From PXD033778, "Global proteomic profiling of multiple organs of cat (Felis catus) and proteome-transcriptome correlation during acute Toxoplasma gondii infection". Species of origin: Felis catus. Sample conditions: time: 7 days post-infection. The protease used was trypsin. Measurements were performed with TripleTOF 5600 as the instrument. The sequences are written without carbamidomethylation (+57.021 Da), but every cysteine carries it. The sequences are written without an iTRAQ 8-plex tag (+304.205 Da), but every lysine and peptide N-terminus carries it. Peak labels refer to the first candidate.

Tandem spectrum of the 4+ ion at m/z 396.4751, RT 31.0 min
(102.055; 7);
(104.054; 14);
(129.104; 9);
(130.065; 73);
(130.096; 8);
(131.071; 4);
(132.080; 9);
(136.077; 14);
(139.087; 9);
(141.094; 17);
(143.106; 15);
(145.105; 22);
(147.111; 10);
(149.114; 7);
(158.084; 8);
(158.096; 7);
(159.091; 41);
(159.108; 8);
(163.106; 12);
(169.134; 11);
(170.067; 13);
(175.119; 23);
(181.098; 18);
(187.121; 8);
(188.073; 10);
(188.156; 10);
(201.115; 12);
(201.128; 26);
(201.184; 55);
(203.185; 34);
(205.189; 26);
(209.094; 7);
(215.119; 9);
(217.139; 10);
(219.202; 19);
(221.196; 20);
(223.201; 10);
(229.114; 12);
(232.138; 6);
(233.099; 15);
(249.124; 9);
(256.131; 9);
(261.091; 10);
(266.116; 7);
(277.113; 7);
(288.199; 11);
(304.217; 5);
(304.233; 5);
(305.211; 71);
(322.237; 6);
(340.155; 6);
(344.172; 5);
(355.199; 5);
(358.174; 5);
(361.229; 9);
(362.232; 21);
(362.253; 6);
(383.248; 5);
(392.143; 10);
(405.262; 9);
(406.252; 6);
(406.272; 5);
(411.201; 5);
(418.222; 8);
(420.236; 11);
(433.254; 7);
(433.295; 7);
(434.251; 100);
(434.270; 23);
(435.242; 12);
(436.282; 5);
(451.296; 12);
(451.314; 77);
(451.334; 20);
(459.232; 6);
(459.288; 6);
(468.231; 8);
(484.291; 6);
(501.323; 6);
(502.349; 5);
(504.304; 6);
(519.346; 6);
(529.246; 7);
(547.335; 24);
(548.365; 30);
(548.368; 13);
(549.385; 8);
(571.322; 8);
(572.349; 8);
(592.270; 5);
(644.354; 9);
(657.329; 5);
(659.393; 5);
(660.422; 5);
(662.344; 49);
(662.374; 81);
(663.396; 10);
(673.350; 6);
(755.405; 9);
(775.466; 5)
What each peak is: 102.06: imm E, 104.05: imm M, 305.21: cleaved tag, 406.25: a1, 434.25: b1, 451.31: y1, 519.35: a2, 547.34: b2, 548.37: y2, 644.35: b3-18, 659.39: y3-18
Top hit: ELDIMEPK
How sure: 99%
Not ruled out: none
Calculated mass: 1581.8898 Da; Error: -11.6 ppm; Matched intensity: 22%; From protein: 26S proteasome non-ATPase regulatory subunit 2 (PSMD2, A0ABI7YNY0); Measured neutral mass: 1581.871 Da; Order not shown by the fragments: D3-E6